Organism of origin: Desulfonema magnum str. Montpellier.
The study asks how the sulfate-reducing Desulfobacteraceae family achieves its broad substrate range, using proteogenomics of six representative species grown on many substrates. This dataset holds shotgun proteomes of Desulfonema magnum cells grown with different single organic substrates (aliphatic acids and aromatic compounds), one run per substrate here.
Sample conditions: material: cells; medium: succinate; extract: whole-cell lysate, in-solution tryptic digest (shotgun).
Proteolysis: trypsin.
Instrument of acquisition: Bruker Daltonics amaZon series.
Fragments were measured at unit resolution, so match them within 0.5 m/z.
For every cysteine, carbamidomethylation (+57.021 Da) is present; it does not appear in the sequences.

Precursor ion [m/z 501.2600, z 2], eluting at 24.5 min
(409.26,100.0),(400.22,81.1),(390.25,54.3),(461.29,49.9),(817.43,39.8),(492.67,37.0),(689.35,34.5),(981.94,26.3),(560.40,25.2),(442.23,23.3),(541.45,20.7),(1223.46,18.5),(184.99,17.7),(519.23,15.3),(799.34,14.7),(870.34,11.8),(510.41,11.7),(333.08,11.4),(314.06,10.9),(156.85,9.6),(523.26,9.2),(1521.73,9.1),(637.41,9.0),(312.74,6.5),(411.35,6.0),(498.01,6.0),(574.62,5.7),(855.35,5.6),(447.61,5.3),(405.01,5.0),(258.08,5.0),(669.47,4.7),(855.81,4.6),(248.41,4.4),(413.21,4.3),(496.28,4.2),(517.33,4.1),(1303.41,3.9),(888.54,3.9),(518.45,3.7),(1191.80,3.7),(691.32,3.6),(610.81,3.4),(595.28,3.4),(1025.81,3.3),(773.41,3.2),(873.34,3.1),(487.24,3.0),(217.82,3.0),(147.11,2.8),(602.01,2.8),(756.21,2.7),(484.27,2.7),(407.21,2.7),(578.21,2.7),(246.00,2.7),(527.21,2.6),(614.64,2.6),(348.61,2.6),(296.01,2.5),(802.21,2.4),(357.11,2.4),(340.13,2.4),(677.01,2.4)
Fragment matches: 147.11 y1, 333.08 y3, 390.25 y4, 461.29 y5, 560.40 y6, 689.35 y7, 817.43 y8, 409.26 y8++, 888.54 y9, 184.99 b2, 442.23 b4, 541.45 b5, 669.47 b7, 855.35 b9, 258.08 y2-H2O, 799.34 y8-H2O, 400.22 y8-H2O++, 870.34 y9-H2O, 296.01 b3-NH3, 523.26 b5-H2O, 595.28 b6-NH3, 492.67 precursor-H2O++
Call: IAQEVAGGEK 99%
Modifications: none
Chemical formula: C42H72N12O16
Explained intensity: 70%
Protein match: DUF1638 (dnm_035180, A0A975BKP0)
Position in protein: 119-128
Protein's organism: Desulfonema magnum
Residues the ladder does not order: G8-E9